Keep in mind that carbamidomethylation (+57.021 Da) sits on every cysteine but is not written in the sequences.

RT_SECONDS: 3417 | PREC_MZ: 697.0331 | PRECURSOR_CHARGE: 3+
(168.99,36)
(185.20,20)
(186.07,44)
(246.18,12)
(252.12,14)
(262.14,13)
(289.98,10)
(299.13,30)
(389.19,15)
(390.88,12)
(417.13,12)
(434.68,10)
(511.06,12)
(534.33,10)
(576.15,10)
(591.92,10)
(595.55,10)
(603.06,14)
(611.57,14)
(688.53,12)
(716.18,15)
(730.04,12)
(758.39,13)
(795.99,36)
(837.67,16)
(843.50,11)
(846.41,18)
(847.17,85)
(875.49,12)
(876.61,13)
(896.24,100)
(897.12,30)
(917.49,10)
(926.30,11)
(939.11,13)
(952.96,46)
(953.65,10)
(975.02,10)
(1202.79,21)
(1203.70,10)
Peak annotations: y16++ 896.24; y17++ 952.96; b2+ 186.07; b2-NH3+ 168.99; y14++ 795.99; b3+ 299.13; y11+ 1202.79; y15++ 846.41; y15-H2O++ 837.67; y13++ 716.18; y8+ 875.49; y2+ 246.18; y12+++ 434.68; y11+ 13C 1203.70
Putative IDs:
* GQIVTCEVVEVKDSGLEVK (prob. 0.99)
Formula: C89H153N23O32S
Explained intensity: 50%
Backbone bonds with an ion: 9 of 18
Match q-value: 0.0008
Protein: 30S ribosomal protein S1 (rpsA, A0A1S1P200)
Location: 460-478
Organism: Methylorubrum extorquens
Order not shown by the fragments: G1-Q2, V9-V11, K12-E17, V18-K19

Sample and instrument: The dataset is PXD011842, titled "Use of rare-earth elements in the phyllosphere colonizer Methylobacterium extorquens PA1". Organism(s): Methylorubrum extorquens PA1. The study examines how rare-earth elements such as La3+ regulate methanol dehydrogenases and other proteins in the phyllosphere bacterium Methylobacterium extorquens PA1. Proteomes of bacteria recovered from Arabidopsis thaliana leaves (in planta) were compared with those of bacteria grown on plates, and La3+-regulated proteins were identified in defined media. Recorded for this sample: strain: PA1; material: bacterial cells. Enzyme used for proteolysis: trypsin. Mass spectrometer Orbitrap Fusion, fragmentation HCD. Fragments were measured at unit resolution, so match them within 0.5 m/z.